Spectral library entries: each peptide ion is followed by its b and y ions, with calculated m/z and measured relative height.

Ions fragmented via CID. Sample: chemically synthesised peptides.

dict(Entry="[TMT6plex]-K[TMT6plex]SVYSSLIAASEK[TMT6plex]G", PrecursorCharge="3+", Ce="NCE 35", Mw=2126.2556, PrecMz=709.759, masses=[668.916,612.374,677.874,739.953,791.446,649.372,555.832,720.409,783.469,904.530,433.297,562.340,596.343,847.990,512.316,674.460,773.529,387.268,468.800,587.428,1223.740,1017.614,552.827,727.409], heights=[999,829,360,340,320,290,230,210,140,130,120,110,110,70,40,40,40,30,30,30,30,20,10,10], assignment=["b8²⁺","b7²⁺","y11²⁺","b10²⁺","y6","y4","b6²⁺","y5","b11²⁺","y7","y2","y3","y10²⁺","b12²⁺","b5²⁺","b2","b3","b3²⁺","b4²⁺","b1","b7","y8","y9²⁺","y12²⁺"])

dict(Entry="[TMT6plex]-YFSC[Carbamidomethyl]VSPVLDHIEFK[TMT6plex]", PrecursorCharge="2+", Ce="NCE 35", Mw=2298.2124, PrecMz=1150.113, masses=[902.530,1397.697,973.465,886.433,1326.762,1413.794,787.365,652.387,1017.557,523.344,765.471,1130.641,1534.756,376.276,1169.586,540.302,880.466,1282.670,1776.883,888.945,1647.840,962.479,1759.925,627.334,1512.862,1923.951,767.882,954.000,393.234,1906.993,615.358,1229.709,1672.893,824.424,836.950,1070.518,663.885,756.935,565.824,707.401], heights=[999,729,519,500,480,400,340,300,270,250,190,190,160,150,150,130,130,130,130,120,120,110,110,100,100,90,80,80,70,70,60,50,50,40,40,40,30,30,20,20], assignment=["y5","b10","b6","b5","y9","y10","b4","y3","y6","y2","y4","y7","b11","y1","b8","b2","y13²⁺","b9","b13","b13²⁺","b12","b14²⁺","y13","b3","y11","b14","b11²⁺","y14²⁺","b1","y14","y8²⁺","y8","y12","b12²⁺","y12²⁺","b7","y9²⁺","y11²⁺","y7²⁺","y10²⁺"])

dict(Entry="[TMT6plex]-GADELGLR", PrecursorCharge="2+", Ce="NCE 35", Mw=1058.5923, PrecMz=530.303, masses=[473.256,587.351,458.309,602.298,772.404,885.488,175.119,715.382,773.415,358.229,288.203,702.378,287.192,345.224], heights=[999,819,430,370,180,150,80,80,80,70,60,50,30,20], assignment=["b3","y5","y4","b4","b6","b7","y1","b5","y7","b2","y2","y6","b1","y3"])

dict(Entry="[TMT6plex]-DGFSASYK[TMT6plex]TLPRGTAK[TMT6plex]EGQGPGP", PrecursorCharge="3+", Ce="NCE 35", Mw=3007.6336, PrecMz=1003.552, masses=[1332.729,1593.891,797.449,1418.782,1230.684,1249.205,1341.745,1370.255,740.907,1151.650,1184.683,1187.168,345.197,708.382,764.924,891.501,1227.653,549.287,636.319,657.858,847.973,957.452,970.536,1026.602,1170.632,1277.715,1480.807,402.219,512.246,707.356,794.388,1069.584,1528.841], heights=[999,999,646,470,294,294,294,294,235,235,235,235,176,176,176,176,176,118,118,118,118,118,118,118,118,118,118,59,59,59,59,59,59], assignment=["y22²⁺","y14","y14²⁺","b21²⁺","y20²⁺","b17²⁺","b19²⁺","b20²⁺","y13²⁺","y18²⁺","b16²⁺","y19²⁺","b1","b9²⁺","b10²⁺","b12²⁺","y11","b3","b4","b8²⁺","y15²⁺","b7","b14²⁺","y16²⁺","y10","b18²⁺","y13","b2","y6","b5","b6","y9","b10"])

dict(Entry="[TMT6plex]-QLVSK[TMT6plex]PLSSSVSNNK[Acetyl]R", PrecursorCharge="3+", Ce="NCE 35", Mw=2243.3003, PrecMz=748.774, masses=[944.047,507.839,1230.644,887.505,1035.602,656.424,570.381,950.549,358.229,471.313,1020.507,837.970,657.413,660.342,792.990,699.940,612.908,743.456,230.137,933.475,794.454,836.506,846.443,330.675,893.527,1014.671,759.411,573.310,556.366,459.267,1133.591,345.224,615.826,510.757,567.299,1224.808,1111.724,1311.840], heights=[999,729,639,539,440,390,370,350,340,340,310,300,290,290,290,280,270,250,230,210,190,180,160,130,120,120,110,80,70,50,40,30,30,20,20,20,10,10], assignment=["y15²⁺","b5²⁺","y11","y14²⁺","b15²⁺","b8²⁺","b3","b14²⁺","b1","b2","y9","y13²⁺","b4","y5","b11²⁺","b9²⁺","b7²⁺","b10²⁺","y3²⁺","y8","y12²⁺","b12²⁺","y7","y5²⁺","b13²⁺","b5","y6","y4","b6²⁺","y3","y10","y2","y11²⁺","y9²⁺","y10²⁺","b7","b6","b8"])

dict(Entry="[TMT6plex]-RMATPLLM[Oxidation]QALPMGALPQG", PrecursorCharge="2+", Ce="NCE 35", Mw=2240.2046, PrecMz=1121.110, masses=[971.038,914.496,1471.833,770.387,1083.594,1941.068,883.471,1019.564,1012.617,679.878,689.397,850.467,1159.653,1358.749,673.334,899.533,1082.566,1827.984,414.235,1552.823,1653.870,542.293,588.349,644.359,784.946,386.271,517.312,786.449,1287.711,1342.686,1568.885,1699.926], heights=[999,559,480,340,290,170,120,120,110,70,70,70,60,60,50,50,50,50,30,30,30,20,20,20,20,10,10,10,10,10,10,10], assignment=["b16²⁺","b15²⁺","b11","y8","b18²⁺","b16","y9","b17²⁺","b7","b10²⁺","b4","b13²⁺","b8","b10","y7","b6","y11","b15","y4","y15","y16","y6","b3","b9²⁺","b12²⁺","b1","b2","b5","b9","y13","b12","b13"])

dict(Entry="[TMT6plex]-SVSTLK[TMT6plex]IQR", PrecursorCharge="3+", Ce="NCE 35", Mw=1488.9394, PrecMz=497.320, masses=[658.421,537.850,594.392,175.119,587.379,416.271,604.350,317.202,303.178,387.263,443.805,503.303,717.434,773.519], heights=[999,753,579,174,116,101,101,58,29,29,29,29,29,14], assignment=["b8²⁺","b6²⁺","b7²⁺","y1","y8²⁺","b2","b4","b1","y2","y4²⁺","y5²⁺","b3","b5","y4"])

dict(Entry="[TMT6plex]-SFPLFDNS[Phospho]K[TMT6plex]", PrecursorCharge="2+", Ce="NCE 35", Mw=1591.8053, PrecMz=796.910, masses=[936.503,376.276,674.407,464.271,772.344,657.317,317.202,1129.549,565.278,821.476,1032.496,919.412,638.812,561.323,1050.546,386.676,543.274,1217.544,516.752,1276.618,460.210], heights=[999,789,589,410,390,310,220,220,200,180,170,130,120,80,80,70,60,60,40,30,20], assignment=["b6","y1","b4","b2","y4","y3","b1","y7","y7²⁺","b5","y6","y5","y8²⁺","b3","b7","y4²⁺","y2","b8","y6²⁺","y8","y5²⁺"])

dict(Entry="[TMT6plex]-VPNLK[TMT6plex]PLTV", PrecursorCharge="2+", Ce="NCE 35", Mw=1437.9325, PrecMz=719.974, masses=[1110.708,329.239,505.842,610.910,661.434,1010.676,786.529,555.858,429.271,653.418,899.613,540.334,554.368,1013.656], heights=[999,529,450,180,180,110,90,70,50,50,40,20,20,20], assignment=["y8","b1","b5²⁺","b7²⁺","b8²⁺","b5","y5","y8²⁺","y4","b4","y6","b3","b6²⁺","y7"])

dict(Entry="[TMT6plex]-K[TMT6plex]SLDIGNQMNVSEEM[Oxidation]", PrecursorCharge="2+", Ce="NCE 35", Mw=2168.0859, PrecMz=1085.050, masses=[1002.527,902.571,780.434,829.969,938.006,873.485,1015.655,1445.819,1314.778,587.428,657.893,723.413,1186.720,1267.529,1658.930,787.544,1559.862,610.239,674.460,724.282,855.322,1072.677], heights=[999,594,540,540,405,216,189,135,108,81,81,81,81,81,81,54,54,27,27,27,27,27], assignment=["b14²⁺","b4","b10²⁺","b11²⁺","b13²⁺","b12²⁺","b5","b9","b8","b1","b8²⁺","b9²⁺","b7","y11","b11","b3","b10","y5","b2","y6","y7","b6"])

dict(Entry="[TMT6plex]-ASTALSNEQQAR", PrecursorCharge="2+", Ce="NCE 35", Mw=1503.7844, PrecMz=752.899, masses=[673.408,502.273,1003.526,1204.592,560.324,832.391,945.475,1016.512,1117.560,489.287,301.207,874.483,1131.584,1330.680,388.239,760.440,1259.643,631.316,745.359,473.241,374.215,559.283,246.156], heights=[999,909,899,889,869,779,599,599,420,390,380,320,320,310,290,270,200,170,150,70,60,60,30], assignment=["b5","y4","b8","y11","b4","y7","y8","y9","y10","b3","b1","b7","b9","b11","b2","b6","b10","y5","y6","y8²⁺","y3","y10²⁺","y2"])

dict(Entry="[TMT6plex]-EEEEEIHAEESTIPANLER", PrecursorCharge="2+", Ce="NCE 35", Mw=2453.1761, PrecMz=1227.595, masses=[875.383,699.378,988.467,1466.723,1329.664,1000.542,1125.526,1129.585,1196.563,1258.627,1325.606,1755.812,746.341,1579.807,1454.648,812.462,913.510,617.298,1708.850,488.255,1140.539,1642.728,926.936,1541.680,1837.893,1966.935,602.326,727.828,878.410,1048.493,1852.865,417.246,531.289,663.307,665.336,854.929,919.450,962.455,1923.902,359.213,629.817,771.344,790.407,821.868,983.971,1076.018], heights=[999,949,739,689,539,430,400,340,310,300,270,270,260,260,240,140,140,130,120,110,70,70,60,60,50,50,40,40,30,30,30,20,20,20,20,20,20,20,20,10,10,10,10,10,10,10], assignment=["b5","y6","b6","y13","y12","y9","b7","y10","b8","y11","b9","b13","b4","y14","b10","y7","y8","b3","y15","b2","b18²⁺","b12","b14²⁺","b11","y16","y17","y5","b10²⁺","b13²⁺","y18²⁺","b14","y3","y4","b9²⁺","y12²⁺","y15²⁺","y16²⁺","b15²⁺","b15","b1","y11²⁺","b11²⁺","y14²⁺","b12²⁺","y17²⁺","b17²⁺"])